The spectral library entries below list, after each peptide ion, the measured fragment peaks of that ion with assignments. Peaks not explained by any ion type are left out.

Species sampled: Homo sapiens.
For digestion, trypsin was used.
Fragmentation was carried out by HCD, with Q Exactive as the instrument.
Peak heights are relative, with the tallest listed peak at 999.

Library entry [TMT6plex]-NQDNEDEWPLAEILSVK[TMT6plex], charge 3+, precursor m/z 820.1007
159.092,625 (imm(W))
183.149,351 (internal PL-CO)
185.129,43 (internal LA)
201.087,57 (internal AE)
201.123,38 (internal LS)
211.144,315 (internal PL)
230.170,291 (cleaved tag)
245.076,25 (internal ED)
282.181,280 (internal PLA)
314.171,69 (internal LAE)
344.214,84 (b1)
376.276,866 (y1)
397.224,43 (internal WPL)
411.224,312 (internal PLAE)
472.271,46 (b2)
475.344,386 (y2)
524.309,59 (internal PLAEI)
562.377,731 (y3)
587.299,247 (b3)
657.450,48 (y4-H2O)
675.460,606 (y4)
701.342,89 (b4)
788.544,148 (y5)
802.384,23 (a5)
830.383,116 (b5)
917.588,141 (y6)
928.384,49 (b6-NH3)
945.410,396 (b6)
988.627,86 (y7)
1046.459,103 (a7)
1056.444,49 (b7-H2O)
1057.434,69 (b7-NH3)
1074.454,999 (b7)
1198.766,94 (y9)
1232.540,210 (a8)
1242.521,49 (b8-H2O)
1260.531,611 (b8)
ID confidence: 99%

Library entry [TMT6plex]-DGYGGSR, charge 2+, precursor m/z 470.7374
136.076,137 (imm(Y))
158.092,388 (y1-NH3)
175.119,694 (y1)
230.170,999 (cleaved tag)
245.124,158 (y2-NH3)
262.151,259 (y2)
302.146,92 (y3-NH3)
345.197,230 (b1)
359.167,150 (y4-NH3)
376.193,27 (y4)
402.218,189 (b2)
461.733,112 (precursor-H2O²⁺)
537.287,186 (a3)
565.281,234 (b3)
578.270,25 (y6-H2O)
579.254,24 (y6-NH3)
596.279,779 (y6)
622.302,207 (b4)
651.329,73 (a5)
679.325,356 (b5)
ID confidence: 99%

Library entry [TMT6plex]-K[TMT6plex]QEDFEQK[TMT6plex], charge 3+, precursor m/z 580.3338
120.081,232 (imm(F))
230.170,901 (cleaved tag)
294.217,78 (b1²⁺)
358.245,91 (b2²⁺)
376.275,463 (y1)
422.767,112 (b3²⁺)
480.281,999 (b4²⁺)
487.305,114 (y2-NH3)
504.333,260 (y2)
553.815,82 (b5²⁺)
574.658,72 (precursor-NH3³⁺)
574.992,86 (precursor-NH3³⁺ isotope)
587.427,57 (b1)
618.337,143 (b6²⁺)
633.378,113 (y3)
682.364,82 (b7²⁺)
780.444,338 (y4)
895.471,84 (y5)
959.553,153 (b4)
1024.510,64 (y6)
1152.574,64 (y7)
1207.670,47 (a6)
1235.664,61 (b6)
ID confidence: 99%